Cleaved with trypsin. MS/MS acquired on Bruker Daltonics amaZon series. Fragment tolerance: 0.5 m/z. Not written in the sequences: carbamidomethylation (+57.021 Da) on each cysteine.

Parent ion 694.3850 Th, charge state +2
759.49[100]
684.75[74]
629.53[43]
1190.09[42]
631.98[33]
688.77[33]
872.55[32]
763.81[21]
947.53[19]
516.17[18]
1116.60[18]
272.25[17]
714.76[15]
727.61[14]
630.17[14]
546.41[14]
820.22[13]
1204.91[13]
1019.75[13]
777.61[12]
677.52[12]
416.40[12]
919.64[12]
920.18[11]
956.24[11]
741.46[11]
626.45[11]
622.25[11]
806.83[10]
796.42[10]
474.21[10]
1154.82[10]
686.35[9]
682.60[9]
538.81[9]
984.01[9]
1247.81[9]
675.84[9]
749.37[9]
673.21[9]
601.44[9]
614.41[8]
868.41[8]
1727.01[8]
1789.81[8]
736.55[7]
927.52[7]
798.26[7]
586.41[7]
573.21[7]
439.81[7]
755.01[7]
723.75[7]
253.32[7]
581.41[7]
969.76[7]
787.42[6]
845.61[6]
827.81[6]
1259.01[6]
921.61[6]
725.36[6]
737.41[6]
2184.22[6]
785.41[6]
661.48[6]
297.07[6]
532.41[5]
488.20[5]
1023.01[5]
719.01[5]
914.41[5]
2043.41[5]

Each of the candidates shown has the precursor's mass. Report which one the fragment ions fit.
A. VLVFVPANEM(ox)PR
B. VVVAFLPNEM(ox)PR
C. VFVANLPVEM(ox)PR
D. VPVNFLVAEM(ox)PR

B.

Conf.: probable, 90%
Alternatives: VVVAFLP(ox)NEMPR, outside chance, 5%
Annotation for the first candidate:
mz,ion
272.25,y2+
516.17,b5+
586.41,y10-H2O++
601.44,a6+
629.53,b6+
686.35,prec-NH3++
741.46,y6-H2O+
759.49,y6+
872.55,y7+
969.76,b9+
1019.75,y8+
1116.60,b10+
1190.09,y10+